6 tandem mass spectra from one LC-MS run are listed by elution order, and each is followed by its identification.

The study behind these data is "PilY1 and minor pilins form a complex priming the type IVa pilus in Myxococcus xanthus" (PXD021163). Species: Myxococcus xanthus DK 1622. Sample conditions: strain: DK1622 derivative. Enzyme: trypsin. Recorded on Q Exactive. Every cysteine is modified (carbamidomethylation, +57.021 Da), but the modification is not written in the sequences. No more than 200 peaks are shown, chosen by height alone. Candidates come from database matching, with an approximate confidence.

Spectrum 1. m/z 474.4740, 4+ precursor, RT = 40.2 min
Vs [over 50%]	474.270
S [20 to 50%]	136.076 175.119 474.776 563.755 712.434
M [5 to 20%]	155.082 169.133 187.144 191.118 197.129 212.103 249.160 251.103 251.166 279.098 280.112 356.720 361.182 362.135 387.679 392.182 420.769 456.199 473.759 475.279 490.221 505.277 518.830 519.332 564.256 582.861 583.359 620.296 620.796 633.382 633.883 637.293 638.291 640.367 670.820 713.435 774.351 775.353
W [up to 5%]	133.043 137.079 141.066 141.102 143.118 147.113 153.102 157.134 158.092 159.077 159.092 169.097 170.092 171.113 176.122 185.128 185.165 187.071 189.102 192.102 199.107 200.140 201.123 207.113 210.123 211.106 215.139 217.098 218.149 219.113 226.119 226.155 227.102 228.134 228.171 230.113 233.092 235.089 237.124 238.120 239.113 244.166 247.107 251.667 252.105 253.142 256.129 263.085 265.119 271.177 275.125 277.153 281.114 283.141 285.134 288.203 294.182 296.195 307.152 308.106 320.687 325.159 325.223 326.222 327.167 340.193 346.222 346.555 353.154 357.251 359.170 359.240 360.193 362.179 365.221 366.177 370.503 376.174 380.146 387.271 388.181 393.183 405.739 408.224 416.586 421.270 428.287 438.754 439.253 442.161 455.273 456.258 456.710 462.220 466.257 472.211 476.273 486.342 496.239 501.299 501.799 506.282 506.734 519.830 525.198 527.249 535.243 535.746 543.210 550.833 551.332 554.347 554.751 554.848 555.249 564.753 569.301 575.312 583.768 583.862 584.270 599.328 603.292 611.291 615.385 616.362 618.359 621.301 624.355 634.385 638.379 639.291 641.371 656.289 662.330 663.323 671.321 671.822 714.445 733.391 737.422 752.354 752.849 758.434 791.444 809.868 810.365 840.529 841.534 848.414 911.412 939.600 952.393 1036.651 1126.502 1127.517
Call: IYDYTLGGTHHFEADR
Conf.: 0.99
Not ruled out: -
Formula: C85H119N23O27; Calculated mass: 1893.8646 Da; Explained intensity: 33%; Species: Myxococcus xanthus; Order taken from the database: I1-Y2, A14-D15
Fragment assignments: 136.076 imm Y | 563.755 y10++ | 175.119 y1 | 774.351 y6 | 637.293 y5 | 564.256 y10++ iso1 | 620.296 y11++ | 249.160 a2 | 392.182 b3 | 670.820 y12++ | 490.221 y4 | 620.796 y11++ iso1 | 387.679 y6++ | 638.291 y5 iso1 | 775.353 y6 iso1 | 362.135 DYT-H2O internal | 361.182 y3 | 535.243 y9++ | 671.321 y12++ iso1 | 554.751 y10-H2O++ | 380.146 DYT internal | 277.153 b2 | 564.753 y10++ iso2 | 555.249 y10-H2O++ iso1 | 158.092 y1-NH3 | 353.154 GGTH internal | 911.412 y7 | 1126.502 y10 | 752.354 y13++ | 137.079 imm Y iso1 | 611.291 y11-H2O++ | 506.734 y8++ | 535.746 y9++ iso1 | 621.301 y11++ iso2 | 388.181 y6++ iso1 | 752.849 y13++ iso1 | 228.134 LGG internal | 809.868 y14++ | 639.291 y5 iso2 | 810.365 y14++ iso1 | 671.822 y12++ iso2 | 376.174 y10+++ | 472.211 y4-H2O | 442.161 YDY internal | 393.183 b3 iso1 | 543.210 YDYT internal | 656.289 b5 | 176.122 y1 iso1
Looks chimeric with: GPTGAPVKPEVVLR, charge 3, m/z 473.95; its peaks: 155.082 b2 | 256.129 b3 | 288.203 y2 | 387.271 y3 | 486.342 y4 | 615.385 y5 | 712.434 y6 | 840.529 y7 | 939.600 y8 | 1036.651 y9

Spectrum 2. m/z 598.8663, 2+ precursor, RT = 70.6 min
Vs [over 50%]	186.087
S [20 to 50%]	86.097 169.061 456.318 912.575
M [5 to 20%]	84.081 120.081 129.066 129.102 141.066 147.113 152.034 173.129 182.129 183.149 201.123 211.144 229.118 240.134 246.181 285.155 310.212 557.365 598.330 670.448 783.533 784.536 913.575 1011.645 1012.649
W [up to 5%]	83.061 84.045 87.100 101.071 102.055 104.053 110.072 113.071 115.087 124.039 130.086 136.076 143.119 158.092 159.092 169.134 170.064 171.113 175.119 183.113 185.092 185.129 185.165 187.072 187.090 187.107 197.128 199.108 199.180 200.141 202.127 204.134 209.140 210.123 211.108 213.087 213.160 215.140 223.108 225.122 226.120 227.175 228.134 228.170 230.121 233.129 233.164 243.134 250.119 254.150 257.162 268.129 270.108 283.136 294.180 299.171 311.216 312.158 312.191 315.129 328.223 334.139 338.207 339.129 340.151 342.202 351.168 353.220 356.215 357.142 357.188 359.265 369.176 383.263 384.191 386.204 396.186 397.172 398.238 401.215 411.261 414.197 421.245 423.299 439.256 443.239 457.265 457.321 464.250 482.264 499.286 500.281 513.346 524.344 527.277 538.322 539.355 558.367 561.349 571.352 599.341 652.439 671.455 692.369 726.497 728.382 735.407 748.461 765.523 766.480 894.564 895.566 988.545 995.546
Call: GQVELLTPLVK
Conf.: 0.99
Not ruled out: -
Formula: C55H97N13O16; Calculated mass: 1195.7176 Da; Explained intensity: 79%; Species: Myxococcus xanthus; Order taken from the database: G1-Q2
Fragment assignments: 186.087 b2 | 456.318 y4 | 169.061 b2-NH3 | 912.575 y8 | 86.097 imm L/I | 783.533 y7 | 557.365 y5 | 229.118 VE internal | 670.448 y6 | 285.155 b3 | 1011.645 y9 | 201.123 VE-CO internal | 147.113 y1 | 211.144 PL internal | 246.181 y2 | 310.212 PLV internal | 913.575 y8 iso1 | 129.102 y1-H2O | 84.081 imm K-NH3 | 1012.649 y9 iso1 | 784.536 y7 iso1 | 183.149 PL-CO internal | 457.321 y4 iso1 | 312.191 LTP internal | 894.564 y8-H2O | 342.202 VEL internal | 187.090 b2 iso1 | 84.045 imm E-H2O | 130.086 y1-NH3 | 671.455 y6 iso1 | 215.140 LT internal | 101.071 imm Q | 158.092 a2 | 414.197 b4 | 243.134 EL internal | 102.055 imm E | 411.261 TPLV internal | 558.367 y5 iso1 | 652.439 y6-H2O | 328.223 LLT internal | 539.355 y5-H2O | 227.175 LL internal | 197.128 LT-H2O internal | 268.129 b3-NH3 | 397.172 b4-NH3 | 228.170 y2-H2O | 185.165 LV-CO internal | 359.265 y3 | 228.134 QV internal | 527.277 b5 | 457.265 ELLT internal | 87.100 imm L/I iso1 | 213.160 LV internal | 561.349 y10-H2O++ | 257.162 a3 | 338.207 ELL-H2O internal | 356.215 ELL internal | 211.108 VE-H2O internal | 202.127 VE-CO internal iso1 | 230.121 VE internal iso1 | 895.566 y8-H2O iso1 | 311.216 PLV internal iso1 | 199.180 LL-CO internal | 396.186 b4-H2O | 225.122 EL-H2O internal | 199.108 TP internal | 386.204 a4 | 294.180 LTP-H2O internal | 170.064 b2-NH3 iso1 | 499.286 a5 | 383.263 y7-H2O++ | 765.523 y7-H2O | 171.113 TP-CO internal | 200.141 QV-CO internal

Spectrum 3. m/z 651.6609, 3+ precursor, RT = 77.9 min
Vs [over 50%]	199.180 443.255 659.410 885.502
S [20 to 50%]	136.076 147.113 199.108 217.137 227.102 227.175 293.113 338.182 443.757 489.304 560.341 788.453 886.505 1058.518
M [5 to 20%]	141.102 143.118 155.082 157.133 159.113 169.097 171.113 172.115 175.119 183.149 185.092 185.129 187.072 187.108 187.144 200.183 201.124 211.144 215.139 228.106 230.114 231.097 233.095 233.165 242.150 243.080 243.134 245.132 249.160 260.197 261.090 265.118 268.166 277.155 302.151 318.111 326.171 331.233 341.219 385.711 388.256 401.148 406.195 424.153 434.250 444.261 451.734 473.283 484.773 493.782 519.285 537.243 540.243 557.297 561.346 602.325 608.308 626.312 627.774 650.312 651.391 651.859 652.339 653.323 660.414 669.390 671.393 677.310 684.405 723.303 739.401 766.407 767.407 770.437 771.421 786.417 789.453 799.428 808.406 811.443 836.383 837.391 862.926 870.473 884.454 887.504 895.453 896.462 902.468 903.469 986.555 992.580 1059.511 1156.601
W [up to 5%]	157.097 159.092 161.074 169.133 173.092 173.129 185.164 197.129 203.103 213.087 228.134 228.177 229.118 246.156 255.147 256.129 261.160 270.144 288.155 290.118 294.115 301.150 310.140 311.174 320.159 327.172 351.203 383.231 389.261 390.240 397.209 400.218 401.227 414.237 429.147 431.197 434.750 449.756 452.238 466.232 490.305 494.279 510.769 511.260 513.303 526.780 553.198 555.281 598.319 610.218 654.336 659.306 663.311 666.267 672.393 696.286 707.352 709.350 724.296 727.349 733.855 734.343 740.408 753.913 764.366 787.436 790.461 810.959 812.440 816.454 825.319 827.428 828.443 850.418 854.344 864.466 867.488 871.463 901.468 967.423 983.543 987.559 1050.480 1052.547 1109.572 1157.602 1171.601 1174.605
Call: ILYEMEGMTPEVATGALK
Conf.: 0.99
Not ruled out: -
Formula: C86H141N19O28S2; Calculated mass: 1951.9635 Da; Explained intensity: 61%; Species: Myxococcus xanthus; Order taken from the database: M5-E6
Fragment assignments: 885.502 y9 | 443.255 y9++ | 199.180 a2 | 659.410 y7 | 227.102 PE internal | 560.341 y6 | 136.076 imm Y | 293.113 YE internal | 886.505 y9 iso1 | 199.108 TP internal | 227.175 b2 | 443.757 y9++ iso1 | 788.453 y8 | 489.304 y5 | 147.113 y1 | 265.118 YE-CO internal | 326.171 PEV internal | 406.195 LYE internal | 836.383 b7 | 789.453 y8 iso1 | 660.414 y7 iso1 | 388.256 y4 | 261.090 EM internal | 171.113 VA internal | 318.111 MEG internal | 260.197 y2 | 519.285 b4 | 986.555 y10 | 770.437 y8-H2O | 561.346 y6 iso1 | 157.133 AL-CO internal | 242.150 GAL internal | 143.118 VA-CO internal | 277.155 LY internal | 187.072 EG internal | 155.082 AT-H2O internal | 185.129 AL internal | 201.124 EV-CO internal | 424.153 YEM internal | 837.391 b7 iso1 | 434.250 y9-H2O++ | 249.160 LY-CO internal | 887.504 y9 iso2 | 1156.601 y12-H2O | 233.095 MT internal | 228.106 PE internal iso1 | 230.114 ATG internal | 771.421 y8-NH3 | 484.773 y10-H2O++ | 331.233 y3 | 444.261 y9++ iso2 | 243.080 EM-H2O internal | 200.183 a2 iso1 | 493.782 y10++ | 229.118 EV internal | 490.305 y5 iso1 | 294.115 YE internal iso1 | 301.150 ATGA internal | 1174.605 y12 | 290.118 GMT internal | 228.177 b2 iso1 | 555.281 PEVATG internal | 397.209 PEVA internal | 434.750 y9-H2O++ iso1 | 987.559 y10 iso1 | 553.198 YEME internal | 494.279 y10++ iso1 | 1157.602 y12-H2O iso1 | 390.240 b3 | 967.423 b8 | 867.488 y9-H2O | 389.261 y4 iso1 | 790.461 y8 iso2 | 173.092 AT internal | 327.172 PEV internal iso1

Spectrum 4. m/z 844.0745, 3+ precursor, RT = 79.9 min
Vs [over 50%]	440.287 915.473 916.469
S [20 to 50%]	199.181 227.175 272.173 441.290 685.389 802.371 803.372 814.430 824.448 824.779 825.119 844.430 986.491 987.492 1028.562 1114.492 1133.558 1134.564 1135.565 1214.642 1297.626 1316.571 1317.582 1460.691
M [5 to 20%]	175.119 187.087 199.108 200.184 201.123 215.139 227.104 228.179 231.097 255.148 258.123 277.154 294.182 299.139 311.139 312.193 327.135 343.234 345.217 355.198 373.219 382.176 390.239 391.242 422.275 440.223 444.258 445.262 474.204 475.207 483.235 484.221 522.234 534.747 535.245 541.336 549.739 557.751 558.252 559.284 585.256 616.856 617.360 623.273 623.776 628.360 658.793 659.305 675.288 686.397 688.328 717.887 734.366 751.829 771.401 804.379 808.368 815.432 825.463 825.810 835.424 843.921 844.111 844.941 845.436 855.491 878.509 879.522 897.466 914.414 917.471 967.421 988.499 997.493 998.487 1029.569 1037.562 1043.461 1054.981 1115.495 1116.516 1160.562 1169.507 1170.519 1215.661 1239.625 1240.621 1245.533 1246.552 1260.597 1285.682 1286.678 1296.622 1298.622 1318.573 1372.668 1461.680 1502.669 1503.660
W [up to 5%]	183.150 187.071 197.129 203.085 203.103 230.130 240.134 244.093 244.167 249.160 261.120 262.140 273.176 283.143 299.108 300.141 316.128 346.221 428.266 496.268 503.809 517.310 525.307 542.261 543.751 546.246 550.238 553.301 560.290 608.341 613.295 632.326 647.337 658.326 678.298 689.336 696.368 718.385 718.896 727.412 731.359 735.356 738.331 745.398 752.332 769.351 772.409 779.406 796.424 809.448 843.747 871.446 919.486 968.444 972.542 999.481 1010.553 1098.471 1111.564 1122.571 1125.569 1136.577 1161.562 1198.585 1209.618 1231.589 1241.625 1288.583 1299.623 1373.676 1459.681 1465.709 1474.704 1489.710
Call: FPTHPYGNEAMAWLTEGSTPPVK
Conf.: 0.99
Not ruled out: -
Formula: C116H168N28O34S; Calculated mass: 2529.1998 Da; Explained intensity: 34%; Species: Myxococcus xanthus; Order taken from the database: F1-H4, P5-N8, P21-K23
Fragment assignments: 440.287 y4 | 915.473 y9 | 916.469 y9 iso1 | 1316.571 b12 | 685.389 y7 | 1028.562 y10 | 1317.582 b12 iso1 | 1114.492 b10 | 814.430 y8 | 441.290 y4 iso1 | 1214.642 y11 | 557.751 b10++ | 294.182 PPV internal | 1245.533 b11 | 1115.495 b10 iso1 | 1029.569 y10 iso1 | 343.234 y3 | 686.397 y7 iso1 | 917.471 y9 iso2 | 558.252 b10++ iso1 | 522.234 b9++ | 541.336 y5 | 1502.669 b13 | 623.273 b11++ | 815.432 y8 iso1 | 422.275 y4-H2O | 1043.461 b9 | 1285.682 y12 | 658.793 b12++ | 483.235 b4 | 628.360 y6 | 914.414 b8 | 751.829 b13++ | 623.776 b11++ iso1 | 1286.678 y12 iso1 | 897.466 y9-H2O | 808.368 b14++ | 796.424 y8-H2O | 752.332 b13++ iso1 | 1010.553 y10-H2O | 1288.583 a12
Looks chimeric with: LLYYFAINEDATPR, charge 2, m/z 843.43; its peaks: 175.119 y1 | 227.175 b2 | 272.173 y2 | 373.219 y3 | 390.239 b3 | 444.258 y4 | 553.301 b4 | 559.284 y5 | 688.328 y6 | 802.371 y7 | 986.491 y9 | 1133.558 y10 | 1296.622 y11 | 1459.681 y12

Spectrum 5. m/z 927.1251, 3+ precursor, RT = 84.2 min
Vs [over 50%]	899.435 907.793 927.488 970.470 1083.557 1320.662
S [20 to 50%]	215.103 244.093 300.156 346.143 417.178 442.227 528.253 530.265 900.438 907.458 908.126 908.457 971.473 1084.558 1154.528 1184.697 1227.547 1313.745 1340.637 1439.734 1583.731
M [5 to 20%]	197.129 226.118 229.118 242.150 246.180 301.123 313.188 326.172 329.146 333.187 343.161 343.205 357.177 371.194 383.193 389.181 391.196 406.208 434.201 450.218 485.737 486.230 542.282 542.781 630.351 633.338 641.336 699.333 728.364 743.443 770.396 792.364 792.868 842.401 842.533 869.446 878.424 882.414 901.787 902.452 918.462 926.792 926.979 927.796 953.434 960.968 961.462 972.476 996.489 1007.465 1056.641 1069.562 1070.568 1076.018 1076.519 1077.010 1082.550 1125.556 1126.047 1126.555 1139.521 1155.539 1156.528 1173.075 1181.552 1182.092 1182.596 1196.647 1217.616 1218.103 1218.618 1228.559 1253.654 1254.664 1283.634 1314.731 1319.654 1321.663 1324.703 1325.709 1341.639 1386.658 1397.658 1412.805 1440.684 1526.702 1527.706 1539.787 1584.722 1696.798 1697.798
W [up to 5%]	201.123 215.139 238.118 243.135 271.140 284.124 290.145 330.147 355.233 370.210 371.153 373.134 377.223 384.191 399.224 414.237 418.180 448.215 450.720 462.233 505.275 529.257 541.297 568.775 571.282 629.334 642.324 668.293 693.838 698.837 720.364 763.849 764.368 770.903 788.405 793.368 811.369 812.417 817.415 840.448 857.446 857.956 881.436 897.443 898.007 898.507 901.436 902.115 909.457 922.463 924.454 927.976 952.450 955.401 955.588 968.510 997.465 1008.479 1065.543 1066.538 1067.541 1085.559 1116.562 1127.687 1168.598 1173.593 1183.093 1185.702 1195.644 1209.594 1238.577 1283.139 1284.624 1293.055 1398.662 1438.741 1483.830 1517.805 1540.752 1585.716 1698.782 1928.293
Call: DVMALVTEHCALGEGILAGNSIHTDR
Conf.: 0.99
Not ruled out: -
Formula: C116H191N35O40S2; Calculated mass: 2778.3429 Da; Explained intensity: 50%; Species: Myxococcus xanthus; Order taken from the database: D1-V2, T7-E8, D25-R26
Fragment assignments: 970.470 y9 | 899.435 y8 | 1083.557 y10 | 417.178 b4 | 346.143 b3 | 900.438 y8 iso1 | 971.473 y9 iso1 | 215.103 b2 | 1084.558 y10 iso1 | 1227.547 b11 | 528.253 y4 | 1583.731 b15 | 1340.637 b12 | 530.265 b5 | 1439.734 y14 | 244.093 GEG internal | 1584.722 b15 iso1 | 1253.654 y12 | 1125.556 y21++ | 542.282 y10++ | 1076.519 y20++ iso1 | 1182.596 y22++ iso1 | 1076.018 y20++ | 391.196 y3 | 485.737 y9++ | 1341.639 b12 iso1 | 1696.798 b16 | 1217.616 y23++ | 1228.559 b11 iso1 | 1526.702 b14 | 728.364 y6 | 1156.528 b10 | 699.333 b13++ | 1397.658 b13 | 960.968 y18++ | 842.401 y7 | 1182.092 y22++ | 242.150 ALG internal | 641.336 y5 | 450.218 y8++ | 1697.798 b16 iso1 | 357.177 LGEG internal | 1254.664 y12 iso1 | 542.781 y10++ iso1 | 792.364 b15++ | 1527.706 b14 iso1 | 792.868 b15++ iso1 | 1173.075 y22-H2O++ | 1196.647 y11 | 972.476 y9 iso2 | 882.414 y8-NH3 | 961.462 y18++ iso1 | 996.489 b9 | 953.434 y9-NH3 | 418.180 b4 iso1 | 793.368 b15++ iso2 | 720.364 y14++ | 355.233 GILA internal | 201.123 VT internal | 290.145 y2 | 952.450 y9-H2O | 901.436 y8 iso2 | 1585.716 b15 iso2 | 1066.538 y10-NH3 | 1116.562 y21-H2O++ | 450.720 y8++ iso1 | 812.417 y16++ | 1183.093 y22++ iso2 | 629.334 b6 | 1085.559 y10 iso2 | 1398.662 b13 iso1 | 1283.139 y24++ | 1067.541 y10-NH3 iso1 | 529.257 y4 iso1 | 763.849 b14++ | 1173.593 y22-NH3++ | 881.436 y8-H2O | 1065.543 y10-H2O
Looks chimeric with: VEAAAVEGATLVLQQAGVK, charge 2, m/z 927.52; its peaks: 229.118 b2 | 246.180 y2 | 300.156 b3 | 371.194 b4 | 442.227 b5 | 541.297 b6 | 743.443 y7 | 955.588 y9 | 1056.641 y10 | 1127.687 y11 | 1184.697 y12 | 1313.745 y13 | 1412.805 y14

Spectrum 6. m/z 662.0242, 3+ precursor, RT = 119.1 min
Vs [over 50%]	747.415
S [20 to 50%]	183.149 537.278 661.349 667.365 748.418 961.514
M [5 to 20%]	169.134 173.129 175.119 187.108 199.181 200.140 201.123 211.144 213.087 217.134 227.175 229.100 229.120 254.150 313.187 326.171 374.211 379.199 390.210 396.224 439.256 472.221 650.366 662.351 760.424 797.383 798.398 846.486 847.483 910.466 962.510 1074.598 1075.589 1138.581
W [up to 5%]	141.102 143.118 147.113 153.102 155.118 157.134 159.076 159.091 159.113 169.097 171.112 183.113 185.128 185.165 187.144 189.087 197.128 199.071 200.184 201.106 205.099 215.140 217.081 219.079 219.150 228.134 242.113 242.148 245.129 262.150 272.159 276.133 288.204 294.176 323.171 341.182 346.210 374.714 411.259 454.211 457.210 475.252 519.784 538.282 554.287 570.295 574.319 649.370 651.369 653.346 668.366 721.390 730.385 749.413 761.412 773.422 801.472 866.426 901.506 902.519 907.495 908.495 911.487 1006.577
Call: SGPVMPDLIIDVPLFSQR
Conf.: 0.99
Not ruled out: -
Formula: C90H146N22O26S; Calculated mass: 1983.0499 Da; Explained intensity: 67%; Species: Myxococcus xanthus; Order taken from the database: S1-P3, P6-L8, S16-Q17
Fragment assignments: 747.415 y6 | 748.418 y6 iso1 | 537.278 y4 | 183.149 PL-CO internal | 667.365 PDLIID internal | 961.514 y8 | 199.181 LI-CO internal | 374.211 y6++ | 650.366 y5 | 175.119 y1 | 326.171 PDL internal | 211.144 PL internal | 201.123 DL-CO internal | 910.466 b9 | 472.221 b5 | 1074.598 y9 | 227.175 LI internal | 229.120 DL internal | 439.256 PDLI internal | 797.383 b8 | 313.187 a4 | 846.486 y7 | 962.510 y8 iso1 | 169.134 PV-CO internal | 847.483 y7 iso1 | 390.210 y3 | 254.150 GPV internal | 213.087 PD internal | 1138.581 b11 | 229.100 MP internal | 730.385 y6-NH3 | 668.366 PDLIID internal iso1 | 374.714 y6++ iso1 | 341.182 b4 | 242.113 b3 | 651.369 y5 iso1 | 538.282 y4 iso1 | 454.211 b5-H2O | 201.106 MP-CO internal | 911.487 y16-H2O++ | 457.210 MPDL internal | 197.128 PV internal | 200.184 LI-CO internal iso1 | 323.171 b4-H2O